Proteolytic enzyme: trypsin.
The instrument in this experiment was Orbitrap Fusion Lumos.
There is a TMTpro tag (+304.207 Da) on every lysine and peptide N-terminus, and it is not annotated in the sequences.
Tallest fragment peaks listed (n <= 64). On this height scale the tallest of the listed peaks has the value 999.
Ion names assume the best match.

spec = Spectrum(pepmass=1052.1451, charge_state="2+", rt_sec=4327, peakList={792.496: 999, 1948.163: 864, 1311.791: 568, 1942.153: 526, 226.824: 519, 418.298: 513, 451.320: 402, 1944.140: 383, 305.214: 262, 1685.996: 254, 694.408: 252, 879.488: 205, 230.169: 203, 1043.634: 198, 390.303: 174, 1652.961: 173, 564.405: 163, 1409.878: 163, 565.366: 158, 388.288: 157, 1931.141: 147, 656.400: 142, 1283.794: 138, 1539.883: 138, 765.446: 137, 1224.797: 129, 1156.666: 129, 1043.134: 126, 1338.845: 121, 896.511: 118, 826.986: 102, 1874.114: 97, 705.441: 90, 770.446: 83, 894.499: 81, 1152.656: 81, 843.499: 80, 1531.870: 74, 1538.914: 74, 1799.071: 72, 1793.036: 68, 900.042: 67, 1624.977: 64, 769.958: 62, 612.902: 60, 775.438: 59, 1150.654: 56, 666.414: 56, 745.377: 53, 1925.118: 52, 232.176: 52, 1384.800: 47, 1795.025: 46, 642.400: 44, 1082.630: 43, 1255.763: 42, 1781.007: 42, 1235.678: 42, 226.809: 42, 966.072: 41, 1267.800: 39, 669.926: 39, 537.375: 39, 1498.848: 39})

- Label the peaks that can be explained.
  451.320  y1 +K
564.405  y2 +L
792.496  y4 +PM
1224.797  y5 +K
612.902  y5^2+
1338.845  y6 +N
669.926  y6^2+
1409.878  y7 +A
705.441  y7^2+
1538.914  y8 +E
769.958  y8^2+
1685.996  y9 +F
843.499  y9^2+
418.298  b1 +I
565.366  b2 +F
694.408  b3 +E
765.446  b4 +A
879.488  b5 +N
1311.791  b6 +K
656.400  b6^2+
1539.883  b8 +PM
770.446  b8^2+
1652.961  b9 +L
826.986  b9^2+
390.303  a1
537.375  a2
666.414  a3
1283.794  a6
1624.977  a9
1043.134  p-H2O^2+
1043.634  p-NH3^2+
305.214  intact tag

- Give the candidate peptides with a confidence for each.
  IFEANKPMLK - 0.99

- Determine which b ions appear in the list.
  b1, b2, b3, b4, b5, b6, b8 and b9.

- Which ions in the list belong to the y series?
  y1, y2, y4, y5, y6, y7, y8 and y9.